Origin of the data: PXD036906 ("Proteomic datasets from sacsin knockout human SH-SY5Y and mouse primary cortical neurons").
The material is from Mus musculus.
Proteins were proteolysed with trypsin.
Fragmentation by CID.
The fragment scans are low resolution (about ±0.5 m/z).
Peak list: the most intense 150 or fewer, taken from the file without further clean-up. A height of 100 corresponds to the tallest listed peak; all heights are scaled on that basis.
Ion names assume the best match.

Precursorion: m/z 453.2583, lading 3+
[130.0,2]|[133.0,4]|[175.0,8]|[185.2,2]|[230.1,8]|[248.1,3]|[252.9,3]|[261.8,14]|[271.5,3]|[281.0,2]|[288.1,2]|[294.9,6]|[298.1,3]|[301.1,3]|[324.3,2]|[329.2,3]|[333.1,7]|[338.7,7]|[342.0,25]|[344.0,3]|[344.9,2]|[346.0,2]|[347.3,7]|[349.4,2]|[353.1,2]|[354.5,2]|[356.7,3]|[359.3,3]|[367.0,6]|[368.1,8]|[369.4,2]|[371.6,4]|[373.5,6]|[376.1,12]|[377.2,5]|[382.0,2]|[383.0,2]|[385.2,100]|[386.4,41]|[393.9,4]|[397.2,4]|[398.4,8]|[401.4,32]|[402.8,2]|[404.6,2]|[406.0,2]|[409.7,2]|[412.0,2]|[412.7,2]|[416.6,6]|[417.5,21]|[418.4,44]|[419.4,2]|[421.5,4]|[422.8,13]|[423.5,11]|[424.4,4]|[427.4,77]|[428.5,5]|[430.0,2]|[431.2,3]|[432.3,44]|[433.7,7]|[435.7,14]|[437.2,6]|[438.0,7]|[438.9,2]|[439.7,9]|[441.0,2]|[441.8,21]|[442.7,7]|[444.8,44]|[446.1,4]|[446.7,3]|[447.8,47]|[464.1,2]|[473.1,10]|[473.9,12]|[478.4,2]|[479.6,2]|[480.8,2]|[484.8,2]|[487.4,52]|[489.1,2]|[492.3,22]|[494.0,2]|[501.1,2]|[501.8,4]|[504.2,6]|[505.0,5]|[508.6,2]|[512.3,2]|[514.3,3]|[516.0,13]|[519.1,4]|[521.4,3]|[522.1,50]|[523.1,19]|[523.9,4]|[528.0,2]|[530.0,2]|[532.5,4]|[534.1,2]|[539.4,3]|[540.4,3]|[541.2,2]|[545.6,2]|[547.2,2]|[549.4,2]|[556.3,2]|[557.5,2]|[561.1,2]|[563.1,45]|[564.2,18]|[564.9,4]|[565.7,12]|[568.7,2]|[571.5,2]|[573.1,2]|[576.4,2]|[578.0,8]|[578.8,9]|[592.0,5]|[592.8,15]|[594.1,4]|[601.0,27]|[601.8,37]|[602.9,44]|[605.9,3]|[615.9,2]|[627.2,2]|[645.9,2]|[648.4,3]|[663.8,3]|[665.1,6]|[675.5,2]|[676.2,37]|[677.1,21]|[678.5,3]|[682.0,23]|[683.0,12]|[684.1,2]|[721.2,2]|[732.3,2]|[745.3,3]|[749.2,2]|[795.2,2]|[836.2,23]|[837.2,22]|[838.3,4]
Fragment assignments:
385.2,y3
522.1,y4
261.8,y4++
682.0,y5
342.0,y5++
398.4,y6++
563.1,b3
676.2,b4
836.2,b5
418.4,b5++
487.4,b6++
368.1,y3-NH3
523.1,y4 isotope
564.2,b3 isotope
677.1,b4 isotope
683.0,y5 isotope
Likeliest peptide: (tmt)-YVAIC(cam)HPLR
Probability: 50%
Next best: (tmt)-YVAIC(cam)HPIR (confidence 50%)
Precursor neutral mass: 1356.753 Da